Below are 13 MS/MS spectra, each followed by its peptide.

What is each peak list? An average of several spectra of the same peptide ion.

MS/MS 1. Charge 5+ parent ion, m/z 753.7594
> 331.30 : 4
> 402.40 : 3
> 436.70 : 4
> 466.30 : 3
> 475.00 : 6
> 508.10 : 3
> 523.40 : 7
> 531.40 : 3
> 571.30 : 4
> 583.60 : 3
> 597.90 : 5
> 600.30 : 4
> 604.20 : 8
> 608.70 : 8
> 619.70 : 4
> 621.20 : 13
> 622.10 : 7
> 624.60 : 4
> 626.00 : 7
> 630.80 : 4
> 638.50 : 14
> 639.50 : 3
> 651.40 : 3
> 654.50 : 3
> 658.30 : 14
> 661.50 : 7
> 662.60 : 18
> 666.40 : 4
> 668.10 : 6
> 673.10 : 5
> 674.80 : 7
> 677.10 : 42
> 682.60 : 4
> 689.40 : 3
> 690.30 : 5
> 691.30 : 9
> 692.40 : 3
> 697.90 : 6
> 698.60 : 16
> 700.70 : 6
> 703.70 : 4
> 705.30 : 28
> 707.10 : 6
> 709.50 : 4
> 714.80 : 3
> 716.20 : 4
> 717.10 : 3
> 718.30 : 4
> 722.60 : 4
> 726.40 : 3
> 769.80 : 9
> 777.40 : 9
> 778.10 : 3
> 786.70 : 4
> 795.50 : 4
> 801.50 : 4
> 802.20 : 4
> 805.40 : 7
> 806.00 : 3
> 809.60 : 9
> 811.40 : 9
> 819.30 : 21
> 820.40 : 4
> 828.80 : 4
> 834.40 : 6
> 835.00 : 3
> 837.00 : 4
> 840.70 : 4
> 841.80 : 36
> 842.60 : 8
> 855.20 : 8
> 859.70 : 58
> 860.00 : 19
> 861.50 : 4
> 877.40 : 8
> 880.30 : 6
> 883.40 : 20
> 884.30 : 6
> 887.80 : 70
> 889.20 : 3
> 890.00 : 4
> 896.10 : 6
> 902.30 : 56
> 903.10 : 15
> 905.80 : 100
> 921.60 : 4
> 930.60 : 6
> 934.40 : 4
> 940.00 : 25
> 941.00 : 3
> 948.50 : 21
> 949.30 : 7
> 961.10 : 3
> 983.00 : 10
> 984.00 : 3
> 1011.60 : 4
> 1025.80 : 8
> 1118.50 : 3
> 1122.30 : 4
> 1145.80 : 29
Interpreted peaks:
331.30: y3
691.30: y6
692.40: y6 iso1
777.40: b21+++
811.40: b22+++
819.30: y7
820.40: y7 iso1
883.40: b24+++
902.30: b25+++
940.00: b26+++
948.50: y8
983.00: b27+++
1025.80: b28+++
1118.50: y10
1145.80: b31+++
Likeliest peptide: HGQAQHNVGPDEDHNIRDPVLTSEGIEQC(+57.02)EALAK
Assignment confidence: 0.99

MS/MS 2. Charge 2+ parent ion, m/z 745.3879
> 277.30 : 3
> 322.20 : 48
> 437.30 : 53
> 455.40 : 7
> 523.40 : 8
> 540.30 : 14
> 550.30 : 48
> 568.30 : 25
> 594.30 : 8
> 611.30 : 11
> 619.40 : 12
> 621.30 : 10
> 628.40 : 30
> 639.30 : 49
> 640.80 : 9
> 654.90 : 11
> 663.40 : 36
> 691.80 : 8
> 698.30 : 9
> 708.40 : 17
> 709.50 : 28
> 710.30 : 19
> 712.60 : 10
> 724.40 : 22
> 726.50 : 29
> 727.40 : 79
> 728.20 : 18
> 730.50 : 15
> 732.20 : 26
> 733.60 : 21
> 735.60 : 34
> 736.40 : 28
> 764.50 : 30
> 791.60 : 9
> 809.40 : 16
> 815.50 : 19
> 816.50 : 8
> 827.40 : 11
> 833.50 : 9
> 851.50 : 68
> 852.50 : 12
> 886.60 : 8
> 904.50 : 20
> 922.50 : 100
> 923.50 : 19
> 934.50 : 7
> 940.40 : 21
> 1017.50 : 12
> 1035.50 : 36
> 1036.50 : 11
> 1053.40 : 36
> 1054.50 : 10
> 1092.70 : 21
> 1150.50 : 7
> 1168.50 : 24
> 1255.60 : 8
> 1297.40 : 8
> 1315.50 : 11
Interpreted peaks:
322.20: y2
437.30: y3
455.40: b4
540.30: a5
550.30: y4
568.30: b5
621.30: b6-H2O
628.40: y11++
639.30: b6
663.40: y5
708.40: b7-H2O
726.50: b7
764.50: y6
809.40: b8-H2O
827.40: b8
833.50: y7-H2O
851.50: y7
852.50: y7 iso1
904.50: y8-H2O
922.50: y8
923.50: y8 iso1
940.40: b9
1017.50: y9-H2O
1035.50: y9
1036.50: y9 iso1
1053.40: b10
1054.50: b10 iso1
1092.70: y10
1150.50: b11-H2O
1168.50: b11
1255.60: y11
1315.50: b12
Likeliest peptide: AYYGLASTILDFR
Assignment confidence: 0.99

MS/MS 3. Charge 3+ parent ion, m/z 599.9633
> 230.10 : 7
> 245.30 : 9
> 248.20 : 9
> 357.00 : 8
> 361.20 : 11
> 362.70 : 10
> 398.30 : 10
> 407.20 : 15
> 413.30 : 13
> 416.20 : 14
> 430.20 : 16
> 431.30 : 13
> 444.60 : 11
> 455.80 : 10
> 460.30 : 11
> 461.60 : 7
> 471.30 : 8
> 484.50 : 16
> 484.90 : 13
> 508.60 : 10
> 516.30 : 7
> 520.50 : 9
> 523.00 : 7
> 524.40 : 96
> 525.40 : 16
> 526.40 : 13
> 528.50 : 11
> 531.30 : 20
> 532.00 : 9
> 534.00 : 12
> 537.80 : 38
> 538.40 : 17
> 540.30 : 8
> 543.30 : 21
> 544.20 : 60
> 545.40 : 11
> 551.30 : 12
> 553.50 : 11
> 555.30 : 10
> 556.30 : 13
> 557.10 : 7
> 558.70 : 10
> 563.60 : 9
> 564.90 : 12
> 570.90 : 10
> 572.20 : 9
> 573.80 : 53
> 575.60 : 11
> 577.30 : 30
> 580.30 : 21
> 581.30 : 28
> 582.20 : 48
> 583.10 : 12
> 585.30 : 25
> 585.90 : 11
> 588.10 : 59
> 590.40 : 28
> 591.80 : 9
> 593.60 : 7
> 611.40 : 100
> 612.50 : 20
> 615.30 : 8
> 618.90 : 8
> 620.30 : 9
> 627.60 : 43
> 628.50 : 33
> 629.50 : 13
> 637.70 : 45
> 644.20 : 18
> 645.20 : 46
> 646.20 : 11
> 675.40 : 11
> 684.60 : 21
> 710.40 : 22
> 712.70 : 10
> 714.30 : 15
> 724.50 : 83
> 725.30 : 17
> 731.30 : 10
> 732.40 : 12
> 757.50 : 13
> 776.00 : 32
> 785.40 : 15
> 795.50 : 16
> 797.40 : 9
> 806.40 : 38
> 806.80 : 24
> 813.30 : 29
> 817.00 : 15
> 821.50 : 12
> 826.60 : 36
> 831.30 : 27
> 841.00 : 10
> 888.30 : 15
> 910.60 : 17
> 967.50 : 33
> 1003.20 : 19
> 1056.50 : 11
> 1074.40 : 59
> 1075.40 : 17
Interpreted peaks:
230.10: y2-H2O
248.20: y2
361.20: y3
416.20: b8++
444.60: b9++
455.80: y8++
484.50: y9++
516.30: a5
524.40: y4
525.40: y4 iso1
534.00: y10++
537.80: b11++
544.20: b5
577.30: y11++
611.40: y5
612.50: y5 iso1
618.90: y12-H2O++
627.60: y12++
637.70: b13++
645.20: b6
646.20: b6 iso1
684.60: y13++
714.30: b7-H2O
724.50: y6
732.40: b7
776.00: b15++
795.50: y7
806.40: y15++
826.60: b16++
831.30: b8
888.30: b9
910.60: y8
967.50: y9
1074.40: b11
1075.40: b11 iso1
Likeliest peptide: DADEITSVGDAISYITK
Assignment confidence: 0.99

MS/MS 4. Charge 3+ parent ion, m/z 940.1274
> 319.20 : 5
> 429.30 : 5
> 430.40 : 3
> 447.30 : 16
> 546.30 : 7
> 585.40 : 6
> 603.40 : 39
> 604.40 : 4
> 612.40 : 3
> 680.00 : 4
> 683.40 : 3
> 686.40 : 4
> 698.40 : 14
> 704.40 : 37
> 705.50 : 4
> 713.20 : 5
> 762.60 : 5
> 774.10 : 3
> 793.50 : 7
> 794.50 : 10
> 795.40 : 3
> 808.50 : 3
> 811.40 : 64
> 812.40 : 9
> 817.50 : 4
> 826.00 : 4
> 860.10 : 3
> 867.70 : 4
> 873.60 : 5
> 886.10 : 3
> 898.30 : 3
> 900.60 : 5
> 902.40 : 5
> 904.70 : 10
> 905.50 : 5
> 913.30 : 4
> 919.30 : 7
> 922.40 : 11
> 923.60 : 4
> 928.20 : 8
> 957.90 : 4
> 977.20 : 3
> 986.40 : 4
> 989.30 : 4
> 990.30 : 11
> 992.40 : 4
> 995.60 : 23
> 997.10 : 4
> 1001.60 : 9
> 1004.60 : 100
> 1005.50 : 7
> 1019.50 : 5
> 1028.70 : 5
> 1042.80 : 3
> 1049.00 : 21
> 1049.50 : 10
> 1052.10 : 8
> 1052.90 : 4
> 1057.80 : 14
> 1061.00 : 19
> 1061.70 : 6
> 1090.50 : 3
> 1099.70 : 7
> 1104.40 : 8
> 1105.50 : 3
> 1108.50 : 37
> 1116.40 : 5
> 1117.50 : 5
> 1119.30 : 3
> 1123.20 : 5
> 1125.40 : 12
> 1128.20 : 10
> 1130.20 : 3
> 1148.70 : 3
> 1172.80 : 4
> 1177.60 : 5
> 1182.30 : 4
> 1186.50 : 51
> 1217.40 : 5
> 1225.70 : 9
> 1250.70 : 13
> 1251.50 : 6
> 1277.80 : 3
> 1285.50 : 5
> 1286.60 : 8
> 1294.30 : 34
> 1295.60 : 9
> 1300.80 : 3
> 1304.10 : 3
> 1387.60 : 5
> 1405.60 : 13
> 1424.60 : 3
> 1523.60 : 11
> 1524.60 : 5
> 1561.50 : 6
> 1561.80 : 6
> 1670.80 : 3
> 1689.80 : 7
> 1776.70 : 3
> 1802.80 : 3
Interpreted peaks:
319.20: y3
429.30: y4-H2O
447.30: y4
546.30: y5
603.40: y6
604.40: y6 iso1
686.40: y7-H2O
698.40: b7
704.40: y7
705.50: y7 iso1
762.60: b14++
793.50: b8-H2O
794.50: b8-NH3
795.40: b8-NH3 iso1
811.40: b8
812.40: b8 iso1
817.50: y8
900.60: b16++
904.70: y9
995.60: y18-H2O++
1001.60: b18++ or y10-H2O
1004.60: y18++
1049.00: b19-H2O++
1052.10: y19-H2O++
1061.00: y19++
1108.50: b20++
1128.20: b21-H2O++
1148.70: y11
1182.30: y21++
1186.50: b22++
1250.70: b23++
1294.30: b24++
1295.60: y12
1670.80: b15
Likeliest peptide: AQGQAEILPENC(+57.02)LVFEDSITGVQSGR
Assignment confidence: 0.99

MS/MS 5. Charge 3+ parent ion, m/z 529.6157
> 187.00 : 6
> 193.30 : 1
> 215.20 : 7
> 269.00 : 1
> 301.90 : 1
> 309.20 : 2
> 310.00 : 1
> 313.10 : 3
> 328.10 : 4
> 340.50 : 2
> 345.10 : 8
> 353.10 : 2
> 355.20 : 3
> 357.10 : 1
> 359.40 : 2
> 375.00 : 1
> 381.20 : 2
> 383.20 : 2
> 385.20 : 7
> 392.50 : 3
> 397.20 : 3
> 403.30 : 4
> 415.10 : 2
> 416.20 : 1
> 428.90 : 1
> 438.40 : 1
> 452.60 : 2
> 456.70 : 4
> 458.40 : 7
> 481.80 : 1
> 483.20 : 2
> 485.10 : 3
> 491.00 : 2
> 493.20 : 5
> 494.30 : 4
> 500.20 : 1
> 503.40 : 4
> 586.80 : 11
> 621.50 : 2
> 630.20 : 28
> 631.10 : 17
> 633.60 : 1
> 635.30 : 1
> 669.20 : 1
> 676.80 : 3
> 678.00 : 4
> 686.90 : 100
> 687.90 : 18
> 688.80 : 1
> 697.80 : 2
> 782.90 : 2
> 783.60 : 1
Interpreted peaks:
187.00: a2
215.20: b2
328.10: b3
385.20: y3
397.20: b4-H2O
415.10: b4
456.70: y7++
586.80: y9++
630.20: y10++
686.90: y11++
Likeliest peptide: DVLSLFENFHPIR
Assignment confidence: 0.99

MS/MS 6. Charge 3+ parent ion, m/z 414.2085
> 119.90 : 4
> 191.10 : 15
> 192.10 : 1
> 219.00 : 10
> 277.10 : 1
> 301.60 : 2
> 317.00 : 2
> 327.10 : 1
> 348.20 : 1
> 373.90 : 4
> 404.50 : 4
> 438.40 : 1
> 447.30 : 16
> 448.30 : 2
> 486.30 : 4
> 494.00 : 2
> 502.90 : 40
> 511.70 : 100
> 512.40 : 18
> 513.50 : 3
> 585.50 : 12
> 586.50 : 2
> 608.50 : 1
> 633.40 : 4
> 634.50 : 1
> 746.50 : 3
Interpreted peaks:
191.10: a2
219.00: b2
348.20: b3
373.90: y6++
447.30: y7++
486.30: y4
502.90: y8-H2O++
511.70: y8++
585.50: y9++
633.40: y5
634.50: y5 iso1
746.50: y6
Likeliest peptide: AFEFLFSSHR
Assignment confidence: 0.99

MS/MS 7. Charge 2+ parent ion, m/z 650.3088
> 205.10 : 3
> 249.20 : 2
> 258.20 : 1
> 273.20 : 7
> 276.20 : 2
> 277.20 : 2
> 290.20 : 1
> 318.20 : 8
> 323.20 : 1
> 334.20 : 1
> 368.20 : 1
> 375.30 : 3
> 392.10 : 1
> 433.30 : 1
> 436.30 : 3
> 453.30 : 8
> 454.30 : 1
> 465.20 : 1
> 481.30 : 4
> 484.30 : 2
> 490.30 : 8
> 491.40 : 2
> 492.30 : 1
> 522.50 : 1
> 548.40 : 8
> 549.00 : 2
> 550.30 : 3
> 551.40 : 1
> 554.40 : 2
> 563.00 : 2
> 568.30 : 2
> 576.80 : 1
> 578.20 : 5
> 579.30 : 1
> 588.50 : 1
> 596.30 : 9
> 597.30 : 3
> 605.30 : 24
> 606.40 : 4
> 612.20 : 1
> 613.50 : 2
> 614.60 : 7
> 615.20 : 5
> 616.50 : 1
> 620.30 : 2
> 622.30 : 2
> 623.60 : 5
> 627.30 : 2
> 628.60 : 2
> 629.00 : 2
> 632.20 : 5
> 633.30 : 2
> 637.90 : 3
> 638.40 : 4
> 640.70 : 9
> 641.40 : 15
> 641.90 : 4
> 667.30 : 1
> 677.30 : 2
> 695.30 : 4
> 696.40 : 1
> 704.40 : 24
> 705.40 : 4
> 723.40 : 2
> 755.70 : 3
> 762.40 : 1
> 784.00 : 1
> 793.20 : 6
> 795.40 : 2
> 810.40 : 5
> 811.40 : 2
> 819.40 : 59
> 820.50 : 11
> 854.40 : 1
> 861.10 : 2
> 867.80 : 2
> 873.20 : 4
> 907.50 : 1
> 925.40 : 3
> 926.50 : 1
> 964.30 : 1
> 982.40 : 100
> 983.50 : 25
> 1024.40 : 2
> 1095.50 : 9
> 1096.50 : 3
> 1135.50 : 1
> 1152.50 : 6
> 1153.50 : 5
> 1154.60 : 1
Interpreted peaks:
205.10: b2
318.20: b3
375.30: y3
453.30: a4
481.30: b4
490.30: y4
491.40: y4 iso1
548.40: y9++
578.20: b5-H2O
579.30: b5-H2O iso1
596.30: b5
597.30: b5 iso1
605.30: y5
606.40: y5 iso1
641.40: parent-H2O++
695.30: b6
696.40: b6 iso1
704.40: y6
705.40: y6 iso1
810.40: b7
811.40: b7 iso1
819.40: y7
820.50: y7 iso1
925.40: b8
926.50: b8 iso1
982.40: y8
983.50: y8 iso1
1024.40: b9
1095.50: y9
1096.50: y9 iso1
1152.50: y10
1153.50: b10
1154.60: b10 iso1
Likeliest peptide: FGIYDVDDVEK
Assignment confidence: 0.99

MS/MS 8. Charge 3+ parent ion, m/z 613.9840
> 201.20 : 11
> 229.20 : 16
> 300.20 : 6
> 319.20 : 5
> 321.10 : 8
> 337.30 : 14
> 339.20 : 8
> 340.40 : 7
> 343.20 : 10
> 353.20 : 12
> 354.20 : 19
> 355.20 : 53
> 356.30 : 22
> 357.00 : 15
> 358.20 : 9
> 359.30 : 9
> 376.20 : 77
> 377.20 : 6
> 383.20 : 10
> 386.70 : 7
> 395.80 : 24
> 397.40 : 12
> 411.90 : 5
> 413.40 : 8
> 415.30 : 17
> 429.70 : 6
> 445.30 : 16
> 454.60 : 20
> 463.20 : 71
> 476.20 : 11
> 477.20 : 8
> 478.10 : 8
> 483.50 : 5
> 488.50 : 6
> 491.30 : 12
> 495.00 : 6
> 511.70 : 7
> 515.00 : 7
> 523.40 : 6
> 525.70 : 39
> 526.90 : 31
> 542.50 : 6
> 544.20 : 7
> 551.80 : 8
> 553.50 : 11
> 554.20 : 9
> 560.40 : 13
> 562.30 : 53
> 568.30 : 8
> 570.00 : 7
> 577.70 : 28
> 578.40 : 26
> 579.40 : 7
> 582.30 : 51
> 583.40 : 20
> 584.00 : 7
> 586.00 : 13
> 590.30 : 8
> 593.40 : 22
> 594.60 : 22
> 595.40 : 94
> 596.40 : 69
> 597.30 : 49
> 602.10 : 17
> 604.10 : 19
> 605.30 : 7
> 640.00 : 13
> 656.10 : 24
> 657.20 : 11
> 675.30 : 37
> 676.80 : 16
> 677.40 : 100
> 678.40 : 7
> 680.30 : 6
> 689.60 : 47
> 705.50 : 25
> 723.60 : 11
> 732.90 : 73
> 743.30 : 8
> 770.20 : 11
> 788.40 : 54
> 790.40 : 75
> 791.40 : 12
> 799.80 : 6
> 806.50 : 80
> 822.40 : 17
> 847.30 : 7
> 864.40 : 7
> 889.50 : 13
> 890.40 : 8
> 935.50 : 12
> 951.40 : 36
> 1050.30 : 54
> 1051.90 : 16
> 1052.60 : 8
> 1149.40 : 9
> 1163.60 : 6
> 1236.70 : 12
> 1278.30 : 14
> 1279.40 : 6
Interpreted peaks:
201.20: a2
229.20: b2
300.20: b3
319.20: y3
339.20: y7++
376.20: y4
377.20: y4 iso1
386.70: y8-H2O++
395.80: y8++
415.30: b4
445.30: y9++ or y5-H2O
463.20: y5
476.20: b8++
525.70: b9++
562.30: y6
582.30: b10++
640.00: y12++ or b11++
675.30: b6
677.40: y7
678.40: y7 iso1
689.60: b12++
732.90: b13++
788.40: b7
790.40: y8
791.40: y8 iso1
806.50: y15++
889.50: y9
890.40: y9 iso1
951.40: b8
1052.60: y10
1163.60: b10
Likeliest peptide: DLADFIIYVIDVSGGDK
Assignment confidence: 0.99

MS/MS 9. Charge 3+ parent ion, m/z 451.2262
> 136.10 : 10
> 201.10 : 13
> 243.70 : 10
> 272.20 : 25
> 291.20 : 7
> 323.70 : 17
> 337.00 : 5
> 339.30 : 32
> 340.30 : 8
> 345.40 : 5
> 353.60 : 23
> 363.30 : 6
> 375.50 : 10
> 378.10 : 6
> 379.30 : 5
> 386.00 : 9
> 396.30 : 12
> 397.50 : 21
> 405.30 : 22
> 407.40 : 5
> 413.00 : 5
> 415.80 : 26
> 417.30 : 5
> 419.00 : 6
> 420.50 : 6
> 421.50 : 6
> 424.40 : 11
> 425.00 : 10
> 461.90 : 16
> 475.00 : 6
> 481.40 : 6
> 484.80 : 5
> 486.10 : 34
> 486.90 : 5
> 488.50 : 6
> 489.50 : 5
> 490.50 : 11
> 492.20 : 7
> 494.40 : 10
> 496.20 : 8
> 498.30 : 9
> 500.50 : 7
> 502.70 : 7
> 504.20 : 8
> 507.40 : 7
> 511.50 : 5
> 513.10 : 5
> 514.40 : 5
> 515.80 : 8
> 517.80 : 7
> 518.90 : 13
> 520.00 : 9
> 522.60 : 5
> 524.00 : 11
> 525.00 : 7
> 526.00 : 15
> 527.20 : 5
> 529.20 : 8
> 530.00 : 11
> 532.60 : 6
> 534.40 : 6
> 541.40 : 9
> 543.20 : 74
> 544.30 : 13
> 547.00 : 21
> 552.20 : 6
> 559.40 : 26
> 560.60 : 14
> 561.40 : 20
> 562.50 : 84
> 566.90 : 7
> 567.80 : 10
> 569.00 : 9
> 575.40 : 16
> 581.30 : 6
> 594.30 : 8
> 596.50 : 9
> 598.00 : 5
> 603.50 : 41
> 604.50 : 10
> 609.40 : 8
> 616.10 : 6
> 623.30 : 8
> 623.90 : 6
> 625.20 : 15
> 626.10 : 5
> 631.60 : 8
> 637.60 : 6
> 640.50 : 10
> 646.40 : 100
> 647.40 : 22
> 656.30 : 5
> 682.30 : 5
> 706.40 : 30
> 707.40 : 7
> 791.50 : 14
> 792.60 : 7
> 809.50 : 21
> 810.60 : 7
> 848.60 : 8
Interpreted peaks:
136.10: imm(Y)
243.70: b4++
272.20: b5++
323.70: y6++
339.30: b3
353.60: b6++
397.50: b7++
405.30: y7++
461.90: b8++
486.10: b4
490.50: b9++
507.40: y9++
541.40: y5-H2O
543.20: b5
544.30: b5 iso1
547.00: b10++
559.40: y5
603.50: b11++
646.40: y6
647.40: y6 iso1
706.40: b6
707.40: b6 iso1
809.50: y7
810.60: y7 iso1
Likeliest peptide: HSNFGYSEGIIK
Assignment confidence: 0.99

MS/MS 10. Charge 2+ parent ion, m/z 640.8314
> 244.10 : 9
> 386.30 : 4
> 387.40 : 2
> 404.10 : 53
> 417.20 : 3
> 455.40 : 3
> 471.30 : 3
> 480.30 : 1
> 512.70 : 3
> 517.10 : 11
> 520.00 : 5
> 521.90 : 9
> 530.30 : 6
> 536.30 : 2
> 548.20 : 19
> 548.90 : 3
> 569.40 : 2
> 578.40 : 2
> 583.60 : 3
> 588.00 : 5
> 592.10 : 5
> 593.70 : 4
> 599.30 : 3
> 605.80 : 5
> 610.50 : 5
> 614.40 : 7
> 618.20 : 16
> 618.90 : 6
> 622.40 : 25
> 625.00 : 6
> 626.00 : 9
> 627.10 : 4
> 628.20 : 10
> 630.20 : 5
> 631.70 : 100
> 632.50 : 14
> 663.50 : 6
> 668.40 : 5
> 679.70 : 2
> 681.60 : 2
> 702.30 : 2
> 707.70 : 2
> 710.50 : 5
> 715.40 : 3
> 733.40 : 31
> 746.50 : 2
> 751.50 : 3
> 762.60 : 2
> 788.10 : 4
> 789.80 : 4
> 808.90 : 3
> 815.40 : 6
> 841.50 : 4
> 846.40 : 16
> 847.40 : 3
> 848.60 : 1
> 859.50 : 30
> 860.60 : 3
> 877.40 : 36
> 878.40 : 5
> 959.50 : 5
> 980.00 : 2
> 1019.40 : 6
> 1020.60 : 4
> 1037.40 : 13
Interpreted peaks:
244.10: y2
404.10: y3
417.20: b4-H2O
517.10: y4
521.90: y9-H2O++
530.30: b5-H2O
548.20: b5
618.20: y5
631.70: parent-H2O++
733.40: y6
846.40: y7
847.40: y7 iso1
859.50: b8-H2O
860.60: b8-H2O iso1
877.40: b8
878.40: b8 iso1
959.50: y8
1019.40: b9-H2O
1020.60: b9-H2O iso1
1037.40: b9
Likeliest peptide: GYTLLDTIC(+57.02)PK
Assignment confidence: 0.99

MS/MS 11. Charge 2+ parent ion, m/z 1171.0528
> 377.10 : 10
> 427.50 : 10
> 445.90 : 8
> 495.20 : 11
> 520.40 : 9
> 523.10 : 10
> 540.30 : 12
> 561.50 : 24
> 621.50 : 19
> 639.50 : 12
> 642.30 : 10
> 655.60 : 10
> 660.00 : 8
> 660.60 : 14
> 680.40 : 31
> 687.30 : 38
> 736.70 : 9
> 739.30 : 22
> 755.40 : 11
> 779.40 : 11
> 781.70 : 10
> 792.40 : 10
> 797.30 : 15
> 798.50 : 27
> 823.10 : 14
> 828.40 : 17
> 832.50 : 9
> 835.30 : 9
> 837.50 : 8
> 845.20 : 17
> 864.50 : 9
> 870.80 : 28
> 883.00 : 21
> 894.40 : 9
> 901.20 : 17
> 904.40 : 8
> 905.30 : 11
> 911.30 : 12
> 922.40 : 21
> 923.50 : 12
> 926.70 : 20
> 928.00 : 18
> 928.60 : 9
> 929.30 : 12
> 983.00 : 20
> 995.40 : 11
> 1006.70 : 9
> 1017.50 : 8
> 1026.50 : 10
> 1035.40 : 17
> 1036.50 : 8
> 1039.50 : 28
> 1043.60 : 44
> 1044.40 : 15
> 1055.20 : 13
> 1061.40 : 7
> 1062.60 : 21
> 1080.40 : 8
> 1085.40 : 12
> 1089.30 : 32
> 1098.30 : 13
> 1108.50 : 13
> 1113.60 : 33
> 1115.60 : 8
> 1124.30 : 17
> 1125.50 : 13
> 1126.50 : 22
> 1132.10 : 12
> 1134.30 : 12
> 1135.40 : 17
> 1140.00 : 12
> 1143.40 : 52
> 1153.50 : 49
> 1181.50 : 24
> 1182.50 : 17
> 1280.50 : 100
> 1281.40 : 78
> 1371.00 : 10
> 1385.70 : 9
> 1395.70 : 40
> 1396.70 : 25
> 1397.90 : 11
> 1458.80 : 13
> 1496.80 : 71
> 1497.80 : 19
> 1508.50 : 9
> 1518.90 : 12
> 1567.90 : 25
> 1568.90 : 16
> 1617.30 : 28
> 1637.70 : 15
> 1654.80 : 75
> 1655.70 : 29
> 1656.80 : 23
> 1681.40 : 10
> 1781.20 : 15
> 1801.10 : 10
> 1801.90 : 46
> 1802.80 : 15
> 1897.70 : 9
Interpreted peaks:
377.10: b3
523.10: b4-NH3
540.30: b4
687.30: b5
779.40: y7-H2O
828.40: b7-NH3 or y16++
845.20: b7
929.30: b8-NH3
1061.40: b9
1113.60: y20++
1181.50: y11
1182.50: y11 iso1
1280.50: y12
1281.40: y12 iso1
1395.70: y13
1396.70: y13 iso1
1496.80: y14
1497.80: y14 iso1
1567.90: y15
1568.90: y15 iso1
1654.80: y16
1655.70: y16 iso1
1801.90: y17
1802.80: y17 iso1
Likeliest peptide: DFNYFSATDVPSAEHVDSVLK
Assignment confidence: 0.99

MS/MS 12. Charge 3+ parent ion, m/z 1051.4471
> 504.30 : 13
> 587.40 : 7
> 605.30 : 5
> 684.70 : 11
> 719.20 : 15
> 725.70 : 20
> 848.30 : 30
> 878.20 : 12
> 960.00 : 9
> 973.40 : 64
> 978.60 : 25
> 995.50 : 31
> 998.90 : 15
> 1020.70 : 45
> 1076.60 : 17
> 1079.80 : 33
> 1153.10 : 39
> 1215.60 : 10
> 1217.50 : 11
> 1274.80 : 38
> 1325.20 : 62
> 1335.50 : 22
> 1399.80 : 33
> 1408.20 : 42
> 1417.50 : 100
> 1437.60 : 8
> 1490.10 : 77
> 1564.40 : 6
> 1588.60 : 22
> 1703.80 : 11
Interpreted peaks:
504.30: y5
587.40: y6-H2O
605.30: y6
719.20: y7
725.70: y13++
848.30: y8
973.40: b17++
995.50: y9
1076.60: y10-H2O
1079.80: b19++
1153.10: b20++
1215.60: b11
1217.50: b21++
1274.80: b22++
1325.20: b23++
1408.20: y25++
1417.50: b25++
1490.10: b27++
1588.60: b14
1703.80: b15
Likeliest peptide: HAESTADQDM(+15.99)LDEEDLELVM(+15.99)ENTGQGSR
Assignment confidence: 0.90

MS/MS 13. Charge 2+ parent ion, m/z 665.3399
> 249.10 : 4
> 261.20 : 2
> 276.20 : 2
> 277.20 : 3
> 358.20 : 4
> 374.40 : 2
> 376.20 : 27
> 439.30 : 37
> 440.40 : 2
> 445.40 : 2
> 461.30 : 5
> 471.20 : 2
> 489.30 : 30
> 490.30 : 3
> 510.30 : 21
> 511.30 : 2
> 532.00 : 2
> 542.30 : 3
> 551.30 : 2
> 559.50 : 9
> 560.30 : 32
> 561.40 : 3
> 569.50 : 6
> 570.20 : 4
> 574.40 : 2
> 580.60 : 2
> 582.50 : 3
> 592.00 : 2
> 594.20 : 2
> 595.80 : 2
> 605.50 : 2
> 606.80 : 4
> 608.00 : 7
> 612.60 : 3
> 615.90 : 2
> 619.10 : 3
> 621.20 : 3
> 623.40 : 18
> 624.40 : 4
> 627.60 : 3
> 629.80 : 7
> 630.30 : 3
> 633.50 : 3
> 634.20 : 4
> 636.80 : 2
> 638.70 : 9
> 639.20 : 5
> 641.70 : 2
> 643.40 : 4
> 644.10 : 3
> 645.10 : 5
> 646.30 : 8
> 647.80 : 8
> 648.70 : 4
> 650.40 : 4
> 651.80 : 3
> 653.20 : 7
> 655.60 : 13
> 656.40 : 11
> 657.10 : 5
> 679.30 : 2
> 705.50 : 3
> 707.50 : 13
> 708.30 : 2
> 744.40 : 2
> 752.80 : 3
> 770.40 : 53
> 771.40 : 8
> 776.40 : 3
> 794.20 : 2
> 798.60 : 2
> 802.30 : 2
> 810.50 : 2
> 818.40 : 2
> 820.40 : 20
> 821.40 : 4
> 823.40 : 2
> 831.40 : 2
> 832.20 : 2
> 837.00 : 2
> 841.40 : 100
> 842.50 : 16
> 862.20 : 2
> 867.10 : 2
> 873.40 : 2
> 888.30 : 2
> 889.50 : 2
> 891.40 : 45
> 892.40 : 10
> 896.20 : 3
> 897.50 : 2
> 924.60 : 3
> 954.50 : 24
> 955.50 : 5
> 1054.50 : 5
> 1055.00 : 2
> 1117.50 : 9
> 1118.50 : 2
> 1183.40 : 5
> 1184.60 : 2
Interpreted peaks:
276.20: y2
358.20: b3-H2O
376.20: b3
439.30: y3
440.40: y3 iso1
461.30: a4
471.20: b4-H2O
489.30: b4
490.30: b4 iso1
510.30: y4
511.30: y4 iso1
542.30: b5-H2O
559.50: y9++
560.30: b5
561.40: b5 iso1
623.40: y5
624.40: y5 iso1
707.50: b6
770.40: y6
771.40: y6 iso1
820.40: b7
821.40: b7 iso1
823.40: y7-H2O
841.40: y7
842.50: y7 iso1
873.40: b8-H2O
891.40: b8
892.40: b8 iso1
954.50: y8
955.50: y8 iso1
1054.50: b9
1117.50: y9
1118.50: y9 iso1
Likeliest peptide: DPYLAFIAYEK
Assignment confidence: 0.99

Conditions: The sample was taken from Schizosaccharomyces pombe. Peptides were fragmented with CID. Fragment masses are of low resolution, good to about 0.5 m/z.